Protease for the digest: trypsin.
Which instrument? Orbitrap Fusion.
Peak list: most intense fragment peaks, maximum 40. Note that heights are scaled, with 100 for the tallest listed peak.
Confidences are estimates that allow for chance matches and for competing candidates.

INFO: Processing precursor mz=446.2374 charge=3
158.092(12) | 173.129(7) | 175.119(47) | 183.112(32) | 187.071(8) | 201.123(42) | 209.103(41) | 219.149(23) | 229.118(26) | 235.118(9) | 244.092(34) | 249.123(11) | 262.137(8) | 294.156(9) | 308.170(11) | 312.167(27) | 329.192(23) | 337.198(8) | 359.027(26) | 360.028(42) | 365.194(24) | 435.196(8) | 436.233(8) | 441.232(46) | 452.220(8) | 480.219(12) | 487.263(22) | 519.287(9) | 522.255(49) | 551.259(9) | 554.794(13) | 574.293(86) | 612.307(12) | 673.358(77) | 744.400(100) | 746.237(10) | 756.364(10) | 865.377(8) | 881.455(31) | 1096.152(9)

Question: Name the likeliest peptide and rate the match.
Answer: LDAGVHAVSGTPGR (0.99)

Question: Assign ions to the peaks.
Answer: 158.09 -> y1-NH3; 175.12 -> y1; 187.07 -> int. DA; 201.12 -> a2; 209.10 -> int. HA; 229.12 -> b2; 244.09 -> int. DAG; 294.16 -> int. GVH; 308.17 -> int. VHA; 312.17 -> y3-NH3; 329.19 -> y3; 365.19 -> int. AGVH; 441.23 -> y9^2; 487.26 -> y5; 554.79 -> y12^2; 574.29 -> y6; 612.31 -> y13^2; 673.36 -> y7; 744.40 -> y8; 881.46 -> y9

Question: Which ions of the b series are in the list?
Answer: b2.